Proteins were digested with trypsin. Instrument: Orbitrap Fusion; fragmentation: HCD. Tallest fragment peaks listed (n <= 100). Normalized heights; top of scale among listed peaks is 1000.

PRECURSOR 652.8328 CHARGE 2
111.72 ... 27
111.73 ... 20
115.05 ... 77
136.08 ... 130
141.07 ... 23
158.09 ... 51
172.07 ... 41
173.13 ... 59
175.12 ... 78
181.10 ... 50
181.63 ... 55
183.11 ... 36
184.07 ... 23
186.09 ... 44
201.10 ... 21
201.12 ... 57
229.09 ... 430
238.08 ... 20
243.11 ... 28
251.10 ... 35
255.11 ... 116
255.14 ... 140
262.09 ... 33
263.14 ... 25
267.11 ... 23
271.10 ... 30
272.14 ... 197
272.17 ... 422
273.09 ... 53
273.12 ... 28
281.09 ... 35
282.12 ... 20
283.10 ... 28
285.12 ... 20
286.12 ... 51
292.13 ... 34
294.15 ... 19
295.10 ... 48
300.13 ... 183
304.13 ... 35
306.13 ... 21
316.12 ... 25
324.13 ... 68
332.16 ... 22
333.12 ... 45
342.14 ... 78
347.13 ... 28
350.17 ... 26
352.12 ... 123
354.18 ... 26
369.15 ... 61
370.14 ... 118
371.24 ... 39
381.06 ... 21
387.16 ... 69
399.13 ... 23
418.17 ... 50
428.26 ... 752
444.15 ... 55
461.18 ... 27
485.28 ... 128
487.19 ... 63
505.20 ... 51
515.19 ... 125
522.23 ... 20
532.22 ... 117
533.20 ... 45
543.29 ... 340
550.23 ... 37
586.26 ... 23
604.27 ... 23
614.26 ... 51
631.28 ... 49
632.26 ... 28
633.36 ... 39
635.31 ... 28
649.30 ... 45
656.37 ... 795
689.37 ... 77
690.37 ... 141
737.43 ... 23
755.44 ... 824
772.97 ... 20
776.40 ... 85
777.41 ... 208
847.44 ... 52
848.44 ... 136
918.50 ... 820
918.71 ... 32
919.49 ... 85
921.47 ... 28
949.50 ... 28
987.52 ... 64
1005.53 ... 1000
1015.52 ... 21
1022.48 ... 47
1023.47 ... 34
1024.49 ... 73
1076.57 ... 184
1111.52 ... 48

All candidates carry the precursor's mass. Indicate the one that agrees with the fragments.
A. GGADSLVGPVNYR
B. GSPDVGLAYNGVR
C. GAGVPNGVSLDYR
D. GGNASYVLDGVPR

GGNASYVLDGVPR (D).

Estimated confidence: very strong
Explained peaks: b2 115.05 | Y immonium 136.08 | y1-NH3 158.09 | GN internal 172.07 | y1 175.12 | NA internal 186.09 | a3 201.10 | b3 229.09 | GNA internal 243.11 | SY internal 251.10 | NAS-H2O internal 255.11 | y2-NH3 255.14 | YV internal 263.14 | a4 272.14 | y2 272.17 | NAS internal 273.12 | b4-H2O 282.12 | b4-NH3 283.10 | b4 300.13 | SYV-H2O internal 332.16 | SYV internal 350.17 | b5-H2O 369.15 | b5-NH3 370.14 | y3 371.24 | b5 387.16 | y4 428.26 | a6 522.23 | b6-H2O 532.22 | b6-NH3 533.20 | y5 543.29 | b6 550.23 | b7-H2O 631.28 | b7 649.30 | y6 656.37 | y7-H2O 737.43 | y7 755.44 | y8 918.50 | y9-H2O 987.52 | y9 1005.53 | y10 1076.57